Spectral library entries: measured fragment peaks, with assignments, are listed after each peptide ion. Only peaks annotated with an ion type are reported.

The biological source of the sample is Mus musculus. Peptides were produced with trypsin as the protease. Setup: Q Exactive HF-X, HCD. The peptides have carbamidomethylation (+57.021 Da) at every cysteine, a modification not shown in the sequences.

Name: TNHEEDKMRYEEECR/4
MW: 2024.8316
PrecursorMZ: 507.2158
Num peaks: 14
102.06 23 imm. E
110.07 81 imm. H
136.08 20 imm. Y
175.12 20 y1
335.15 29 y2
464.19 17 y3
472.54 30 y10^3
502.71 17 precursor-18^4
502.96 45 precursor-17^4
586.74 53 y8^2
604.25 100 y13^3
642.27 30 y14^3
650.80 14 y9^2
837.34 19 y12^2
ID confidence: confident, 99%

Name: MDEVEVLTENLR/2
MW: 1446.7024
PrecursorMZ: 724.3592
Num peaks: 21
102.06 23 imm. E
104.05 23 imm. M
175.12 23 y1
201.12 18 int. EV-28
217.08 12 int. DE-28
219.08 19 a2
229.12 23 int. EV
245.08 26 int. DE
247.07 72 b2
344.15 16 int. DEV
376.12 86 b3
402.25 12 y3
447.19 13 a4
475.18 17 b4
531.29 18 y4
604.23 13 b5
632.34 65 y5
745.42 86 y6
844.49 57 y7
973.53 100 y8
1072.60 26 y9
ID confidence: confident, 99%